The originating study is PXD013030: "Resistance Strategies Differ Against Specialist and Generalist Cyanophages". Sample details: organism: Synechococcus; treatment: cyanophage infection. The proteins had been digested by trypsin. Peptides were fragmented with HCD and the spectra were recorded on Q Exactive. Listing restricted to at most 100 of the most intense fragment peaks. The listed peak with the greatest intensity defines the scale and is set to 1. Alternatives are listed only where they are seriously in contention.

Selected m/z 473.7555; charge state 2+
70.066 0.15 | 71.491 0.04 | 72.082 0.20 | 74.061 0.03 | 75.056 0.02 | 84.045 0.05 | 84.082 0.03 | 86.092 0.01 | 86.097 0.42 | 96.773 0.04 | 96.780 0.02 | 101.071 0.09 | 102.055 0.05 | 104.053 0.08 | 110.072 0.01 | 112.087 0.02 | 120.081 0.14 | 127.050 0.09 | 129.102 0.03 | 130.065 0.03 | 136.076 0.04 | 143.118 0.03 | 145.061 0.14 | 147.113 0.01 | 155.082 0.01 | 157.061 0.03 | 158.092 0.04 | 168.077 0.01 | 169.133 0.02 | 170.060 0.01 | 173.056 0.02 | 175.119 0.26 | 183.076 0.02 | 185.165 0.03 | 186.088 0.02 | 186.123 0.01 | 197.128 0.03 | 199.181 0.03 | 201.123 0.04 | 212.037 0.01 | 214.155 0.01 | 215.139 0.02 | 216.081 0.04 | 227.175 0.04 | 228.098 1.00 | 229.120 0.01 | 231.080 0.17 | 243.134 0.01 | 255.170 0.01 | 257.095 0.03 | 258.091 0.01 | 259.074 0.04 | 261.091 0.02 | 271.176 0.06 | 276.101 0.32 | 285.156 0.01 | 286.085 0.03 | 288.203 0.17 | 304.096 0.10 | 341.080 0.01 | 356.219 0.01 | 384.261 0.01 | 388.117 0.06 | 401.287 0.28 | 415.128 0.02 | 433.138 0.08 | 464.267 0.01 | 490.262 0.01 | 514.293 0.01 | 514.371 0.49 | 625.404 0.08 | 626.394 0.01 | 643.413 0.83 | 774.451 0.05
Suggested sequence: [+57.0215]-DMEIILR
Estimated confidence: 75%
Runners-up: D[+57.0215]MEIILR [10%]
Interpreted peaks (best match): 643.413 (y5) | 514.371 (y4) | 86.097 (immonium L/I) | 276.101 (a2) | 401.287 (y3) | 175.119 (y1) | 288.203 (y2) | 145.061 (a1) | 304.096 (b2) | 433.138 (b3) | 625.404 (y5-H2O) | 104.053 (immonium M) | 271.176 (y2-NH3) | 84.045 (immonium E-H2O) | 774.451 (y6) | 102.055 (immonium E) | 227.175 (II internal) | 158.092 (y1-NH3) | 286.085 (b2-H2O) | 199.181 (II-CO internal) | 215.139 (EI-CO internal) | 415.128 (b3-H2O) | 261.091 (ME internal) | 112.087 (immonium R-NH3) | 173.056 (b1) | 243.134 (EI internal) | 356.219 (EII internal) | 384.261 (y3-NH3)